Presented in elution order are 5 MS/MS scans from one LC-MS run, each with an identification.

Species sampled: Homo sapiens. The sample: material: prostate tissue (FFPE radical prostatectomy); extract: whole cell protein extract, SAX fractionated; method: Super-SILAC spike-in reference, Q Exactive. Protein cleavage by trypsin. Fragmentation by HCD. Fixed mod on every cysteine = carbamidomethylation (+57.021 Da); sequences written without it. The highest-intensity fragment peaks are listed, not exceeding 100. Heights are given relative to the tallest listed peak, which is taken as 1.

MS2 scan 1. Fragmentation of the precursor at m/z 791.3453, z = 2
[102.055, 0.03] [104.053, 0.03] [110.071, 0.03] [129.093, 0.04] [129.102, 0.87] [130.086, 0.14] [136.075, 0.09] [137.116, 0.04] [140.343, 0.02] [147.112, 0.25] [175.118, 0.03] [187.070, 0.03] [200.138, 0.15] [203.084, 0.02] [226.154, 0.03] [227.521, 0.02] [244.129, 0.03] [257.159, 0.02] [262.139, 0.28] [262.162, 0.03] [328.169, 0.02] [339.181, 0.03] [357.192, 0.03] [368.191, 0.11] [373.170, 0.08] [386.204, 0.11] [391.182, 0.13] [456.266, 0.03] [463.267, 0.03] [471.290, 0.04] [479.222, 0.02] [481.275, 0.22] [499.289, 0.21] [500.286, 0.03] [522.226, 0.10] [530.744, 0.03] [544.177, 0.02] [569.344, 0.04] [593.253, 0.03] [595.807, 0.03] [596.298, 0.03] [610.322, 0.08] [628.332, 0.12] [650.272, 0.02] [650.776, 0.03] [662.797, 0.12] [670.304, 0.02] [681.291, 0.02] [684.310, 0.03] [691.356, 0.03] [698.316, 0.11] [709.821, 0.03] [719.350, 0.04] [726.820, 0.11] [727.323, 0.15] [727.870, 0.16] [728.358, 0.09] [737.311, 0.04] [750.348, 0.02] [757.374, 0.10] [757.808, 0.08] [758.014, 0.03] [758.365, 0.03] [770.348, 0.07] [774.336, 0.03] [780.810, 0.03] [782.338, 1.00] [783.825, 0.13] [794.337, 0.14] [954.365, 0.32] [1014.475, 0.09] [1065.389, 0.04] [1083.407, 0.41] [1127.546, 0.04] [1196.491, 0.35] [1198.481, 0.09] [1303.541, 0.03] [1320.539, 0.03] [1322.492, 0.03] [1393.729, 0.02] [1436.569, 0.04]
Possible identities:
  EGAKLECGGSAMEDK (prob. 99%)
Elemental formula: C62H104N18O26S2
Theoretical neutral mass: 1580.6811 Da
Protein: Retinaldehyde dehydrogenase 3 (ALDH1A3, P47895)
Position in protein: 375-389
Measured neutral mass: 1580.676 Da
Order not shown by the fragments: G9-S10
Interpreted peaks:
102.055  a(1)
104.053  M immonium
129.102  y(1)-H2O
130.086  y(1)-NH3
147.112  y(1)
187.070  b(2)
200.138  AK internal
203.084  AM internal
244.129  y(2)-H2O
257.159  GAK internal
262.139  y(2)
368.191  b(4)-H2O
373.170  y(3)-H2O
386.204  b(4)
391.182  y(3)
471.290  a(5)
481.275  b(5)-H2O
499.289  b(5)
522.226  y(4)
530.744  b(11)²⁺
593.253  y(5)
610.322  b(6)-H2O
628.332  b(6)
662.797  y(12)²⁺
698.316  y(13)²⁺
726.820  y(14)²⁺
727.323  y(14)²⁺ iso1
737.311  y(7)
770.348  b(7)-H2O
782.338  prec-H2O²⁺
794.337  y(8)
954.365  y(9)
1065.389  y(10)-H2O
1083.407  y(10)
1196.491  y(11)
1303.541  b(13)-NH3
1320.539  b(13)

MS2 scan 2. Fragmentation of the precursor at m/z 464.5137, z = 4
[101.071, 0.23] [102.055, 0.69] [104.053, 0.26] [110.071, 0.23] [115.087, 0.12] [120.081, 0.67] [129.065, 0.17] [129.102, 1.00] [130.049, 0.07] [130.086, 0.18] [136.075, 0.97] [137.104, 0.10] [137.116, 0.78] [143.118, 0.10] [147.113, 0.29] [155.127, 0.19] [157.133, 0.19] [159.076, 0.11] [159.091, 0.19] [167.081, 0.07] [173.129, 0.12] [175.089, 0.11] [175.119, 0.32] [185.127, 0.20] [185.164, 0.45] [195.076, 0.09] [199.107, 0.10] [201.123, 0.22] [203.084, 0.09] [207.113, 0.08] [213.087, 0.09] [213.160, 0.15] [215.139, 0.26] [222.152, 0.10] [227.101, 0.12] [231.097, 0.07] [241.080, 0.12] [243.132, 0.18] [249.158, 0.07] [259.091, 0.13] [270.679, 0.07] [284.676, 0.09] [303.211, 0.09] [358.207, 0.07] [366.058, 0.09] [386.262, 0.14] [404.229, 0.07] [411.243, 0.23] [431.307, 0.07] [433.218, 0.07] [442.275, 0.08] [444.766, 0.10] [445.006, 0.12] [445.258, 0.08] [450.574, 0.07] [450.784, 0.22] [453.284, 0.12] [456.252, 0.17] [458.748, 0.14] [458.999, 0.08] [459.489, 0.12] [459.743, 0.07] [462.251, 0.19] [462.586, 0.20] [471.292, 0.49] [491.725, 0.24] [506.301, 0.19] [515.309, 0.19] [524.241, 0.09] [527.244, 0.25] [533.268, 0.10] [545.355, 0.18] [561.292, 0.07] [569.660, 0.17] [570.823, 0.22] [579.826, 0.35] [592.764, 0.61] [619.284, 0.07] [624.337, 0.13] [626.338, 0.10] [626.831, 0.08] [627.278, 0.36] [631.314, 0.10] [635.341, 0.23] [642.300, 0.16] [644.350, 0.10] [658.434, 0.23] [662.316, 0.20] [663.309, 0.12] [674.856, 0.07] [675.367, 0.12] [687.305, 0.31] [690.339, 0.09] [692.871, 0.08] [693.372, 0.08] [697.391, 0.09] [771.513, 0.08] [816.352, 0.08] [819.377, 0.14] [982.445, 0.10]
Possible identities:
  GAKLTPEEEEILNKKR (prob. 99%)
Elemental formula: C80H139N23O27
Theoretical neutral mass: 1854.0211 Da
Protein: Small ribosomal subunit protein eS8 (RPS8, P62241)
Position in protein: 126-141
Measured neutral mass: 1854.026 Da
Order not shown by the fragments: G1-A2, K3-T5
Interpreted peaks:
101.071  a(2)
102.055  E immonium
120.081  b(3)-H2O²⁺
129.065  b(2)
175.119  y(1)
284.676  b(6)²⁺
303.211  y(2)
386.262  y(6)²⁺
431.307  y(3)
442.275  y(7)-NH3²⁺
450.784  y(7)²⁺
453.284  b(5)-H2O
462.251  y(11)³⁺
462.586  y(11)³⁺ iso1
471.292  b(5)
506.301  y(8)-H2O²⁺
515.309  y(8)²⁺
545.355  y(4)
570.823  y(9)-H2O²⁺
579.826  y(9)²⁺
635.341  y(10)-H2O²⁺
644.350  y(10)²⁺
658.434  y(5)
692.871  y(11)²⁺
693.372  y(11)²⁺ iso1
697.391  b(7)
771.513  y(6)

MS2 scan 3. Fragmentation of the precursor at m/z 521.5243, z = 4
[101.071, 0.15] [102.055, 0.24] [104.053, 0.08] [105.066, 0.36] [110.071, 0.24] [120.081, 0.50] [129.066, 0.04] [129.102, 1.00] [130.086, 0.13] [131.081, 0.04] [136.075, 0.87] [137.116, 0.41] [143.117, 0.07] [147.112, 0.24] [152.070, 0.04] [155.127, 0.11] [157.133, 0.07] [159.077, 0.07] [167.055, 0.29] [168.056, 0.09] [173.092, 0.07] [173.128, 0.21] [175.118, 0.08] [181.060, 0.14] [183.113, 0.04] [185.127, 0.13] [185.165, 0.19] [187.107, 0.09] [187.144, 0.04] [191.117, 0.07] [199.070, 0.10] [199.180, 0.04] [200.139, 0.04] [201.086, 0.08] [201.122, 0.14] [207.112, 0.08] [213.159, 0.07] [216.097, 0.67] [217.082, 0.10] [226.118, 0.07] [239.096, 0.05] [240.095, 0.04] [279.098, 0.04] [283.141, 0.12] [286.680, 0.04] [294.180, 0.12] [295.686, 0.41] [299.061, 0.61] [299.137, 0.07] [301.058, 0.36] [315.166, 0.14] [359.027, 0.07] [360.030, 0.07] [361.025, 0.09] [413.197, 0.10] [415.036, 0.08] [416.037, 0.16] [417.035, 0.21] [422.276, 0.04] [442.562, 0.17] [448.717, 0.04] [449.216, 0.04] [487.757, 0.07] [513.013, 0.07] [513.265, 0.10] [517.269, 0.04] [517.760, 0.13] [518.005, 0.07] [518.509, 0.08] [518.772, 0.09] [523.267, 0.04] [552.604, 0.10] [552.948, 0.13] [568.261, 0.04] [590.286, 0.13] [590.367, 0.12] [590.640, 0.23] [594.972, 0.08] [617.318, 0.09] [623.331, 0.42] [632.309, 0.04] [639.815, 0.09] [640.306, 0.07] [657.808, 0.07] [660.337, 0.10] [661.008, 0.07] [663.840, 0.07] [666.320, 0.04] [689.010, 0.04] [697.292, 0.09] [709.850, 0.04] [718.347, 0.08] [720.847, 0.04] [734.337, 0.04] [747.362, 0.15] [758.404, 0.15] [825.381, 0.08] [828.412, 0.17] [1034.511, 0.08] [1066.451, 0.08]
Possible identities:
  SQVLSKDYKAEEDPAKFK (prob. 99%)
Elemental formula: C93H147N23O31
Theoretical neutral mass: 2082.0633 Da
Protein: Phosphatidylinositol transfer protein alpha isoform (PITPNA, Q00169)
Position in protein: 147-164
Measured neutral mass: 2082.068 Da
Order not shown by the fragments: S1-Q2, S5-K6, Y8-K9, A10-D13, P14-A15
Interpreted peaks:
101.071  Q immonium
102.055  E immonium
120.081  F immonium
129.102  y(1)-H2O
130.086  y(1)-NH3
136.075  Y immonium
147.112  y(1)
199.070  b(2)-NH3
216.097  b(2)
294.180  y(2)
295.686  y(5)²⁺
315.166  b(3)
422.276  y(3)
442.562  y(11)³⁺
517.269  prec-NH3⁴⁺
517.760  y(9)²⁺
590.367  y(5)
623.331  y(16)³⁺
720.847  y(12)²⁺
747.362  b(13)²⁺
758.404  b(7)
828.412  y(14)²⁺
1034.511  y(9)

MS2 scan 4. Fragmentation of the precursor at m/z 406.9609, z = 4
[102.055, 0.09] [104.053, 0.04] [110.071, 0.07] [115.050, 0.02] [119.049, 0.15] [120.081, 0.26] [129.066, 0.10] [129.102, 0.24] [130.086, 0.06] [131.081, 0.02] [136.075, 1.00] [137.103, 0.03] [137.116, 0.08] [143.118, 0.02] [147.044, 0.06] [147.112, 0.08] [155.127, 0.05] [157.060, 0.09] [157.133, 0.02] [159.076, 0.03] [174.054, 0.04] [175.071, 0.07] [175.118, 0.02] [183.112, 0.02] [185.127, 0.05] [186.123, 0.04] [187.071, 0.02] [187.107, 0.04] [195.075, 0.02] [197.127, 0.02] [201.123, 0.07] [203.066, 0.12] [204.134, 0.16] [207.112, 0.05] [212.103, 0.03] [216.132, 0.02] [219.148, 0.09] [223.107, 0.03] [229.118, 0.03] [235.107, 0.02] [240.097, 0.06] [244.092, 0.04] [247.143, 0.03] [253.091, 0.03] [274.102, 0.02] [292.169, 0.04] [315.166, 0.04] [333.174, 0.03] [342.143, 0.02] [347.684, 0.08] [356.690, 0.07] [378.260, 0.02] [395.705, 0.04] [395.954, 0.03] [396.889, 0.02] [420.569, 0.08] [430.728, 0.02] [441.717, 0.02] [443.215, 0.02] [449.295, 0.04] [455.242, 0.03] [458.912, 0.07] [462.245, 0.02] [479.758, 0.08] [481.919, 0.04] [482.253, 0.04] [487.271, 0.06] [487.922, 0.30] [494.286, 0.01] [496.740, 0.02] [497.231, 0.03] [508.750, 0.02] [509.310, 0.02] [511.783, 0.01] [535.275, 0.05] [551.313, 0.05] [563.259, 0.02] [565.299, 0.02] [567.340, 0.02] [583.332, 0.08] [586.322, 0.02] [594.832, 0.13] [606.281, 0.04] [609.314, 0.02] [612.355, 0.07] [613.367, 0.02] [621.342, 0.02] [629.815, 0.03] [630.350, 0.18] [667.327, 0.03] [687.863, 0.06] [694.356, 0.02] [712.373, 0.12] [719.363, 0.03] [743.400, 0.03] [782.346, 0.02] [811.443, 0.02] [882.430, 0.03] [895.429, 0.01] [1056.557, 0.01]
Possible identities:
  YSDASKLREEIEGK (prob. 99%)
Elemental formula: C69H113N19O26
Theoretical neutral mass: 1623.8104 Da
Protein: Periostin (POSTN, Q15063)
Position in protein: 116-129
Measured neutral mass: 1623.814 Da
Order not shown by the fragments: R8-I11
Interpreted peaks:
102.055  E immonium
129.102  y(1)-H2O
130.086  y(1)-NH3
131.081  AS-CO internal
136.075  Y immonium
147.112  y(1)
159.076  AS internal
175.071  SD-CO internal
186.123  y(2)-H2O
187.071  DA internal
187.107  y(2)-NH3
203.066  SD internal
204.134  y(2)
216.132  SK internal
223.107  a(2)
274.102  SDA internal
315.166  y(3)-H2O
333.174  y(3)
396.889  y(10)³⁺
420.569  y(11)³⁺
430.728  y(7)²⁺
458.912  y(12)³⁺
487.271  y(8)²⁺
487.922  y(13)³⁺
551.313  y(9)²⁺
586.322  y(10)-NH3²⁺
594.832  y(10)²⁺
621.342  y(11)-H2O²⁺
630.350  y(11)²⁺
687.863  y(12)²⁺

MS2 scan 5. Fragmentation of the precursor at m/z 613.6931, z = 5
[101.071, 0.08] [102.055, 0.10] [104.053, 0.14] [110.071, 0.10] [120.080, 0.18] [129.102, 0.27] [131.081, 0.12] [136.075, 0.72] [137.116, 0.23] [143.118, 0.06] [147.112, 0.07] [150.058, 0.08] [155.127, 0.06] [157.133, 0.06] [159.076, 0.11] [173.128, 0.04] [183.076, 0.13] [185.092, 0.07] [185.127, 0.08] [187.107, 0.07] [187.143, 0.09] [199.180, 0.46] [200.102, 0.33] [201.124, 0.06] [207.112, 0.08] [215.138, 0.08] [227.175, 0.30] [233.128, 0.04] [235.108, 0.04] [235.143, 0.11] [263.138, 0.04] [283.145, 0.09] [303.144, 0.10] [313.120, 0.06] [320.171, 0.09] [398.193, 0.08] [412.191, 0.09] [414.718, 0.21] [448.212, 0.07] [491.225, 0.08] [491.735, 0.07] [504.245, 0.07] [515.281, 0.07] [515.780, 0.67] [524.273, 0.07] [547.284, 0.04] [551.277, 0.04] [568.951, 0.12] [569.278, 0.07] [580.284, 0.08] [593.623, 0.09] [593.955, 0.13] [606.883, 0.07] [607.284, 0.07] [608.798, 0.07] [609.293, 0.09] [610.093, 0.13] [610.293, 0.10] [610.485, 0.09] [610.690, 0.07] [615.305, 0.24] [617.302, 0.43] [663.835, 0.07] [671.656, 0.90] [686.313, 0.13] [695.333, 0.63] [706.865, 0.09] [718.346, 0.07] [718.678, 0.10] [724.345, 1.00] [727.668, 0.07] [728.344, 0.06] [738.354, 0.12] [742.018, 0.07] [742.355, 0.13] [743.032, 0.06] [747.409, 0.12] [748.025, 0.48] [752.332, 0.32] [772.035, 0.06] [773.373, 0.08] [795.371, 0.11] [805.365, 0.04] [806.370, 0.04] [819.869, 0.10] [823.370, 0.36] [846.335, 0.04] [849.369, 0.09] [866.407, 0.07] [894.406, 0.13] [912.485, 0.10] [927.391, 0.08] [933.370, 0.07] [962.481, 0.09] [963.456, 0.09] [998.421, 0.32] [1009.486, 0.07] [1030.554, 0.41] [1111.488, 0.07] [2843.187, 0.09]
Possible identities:
  YRPYDGAASAYAQNYRYPEPERPSSR (prob. 90%)
Elemental formula: C135H194N40O43
Theoretical neutral mass: 3063.4223 Da
Protein: Protein transport protein Sec16A (SEC16A, O15027)
Position in protein: 1199-1224
Measured neutral mass: 3063.429 Da
Order not shown by the fragments: Y1-R2, P3-Y4, D5-G6, Q13-R16, Y17-E19, P20-R26
Interpreted peaks:
101.071  Q immonium
102.055  E immonium
131.081  AS-CO internal
136.075  Y immonium
159.076  AS internal
185.092  PS internal
200.102  AQ internal
207.112  AY-CO internal
235.108  AY internal
303.144  b(2)-NH3
320.171  b(2)
412.191  b(7)²⁺
414.718  y(7)²⁺
491.225  b(9)²⁺
580.284  b(4)
593.623  y(14)³⁺
593.955  y(14)³⁺ iso1
609.293  y(10)²⁺
610.093  prec-H2O⁵⁺
610.293  prec-NH3⁵⁺
617.302  y(15)³⁺
671.656  y(16)³⁺
695.333  y(17)³⁺
724.345  y(18)³⁺
748.025  y(19)³⁺
752.332  b(6)
795.371  a(7)
805.365  b(7)-H2O
806.370  b(7)-H2O iso1
823.370  b(7)
894.406  b(8)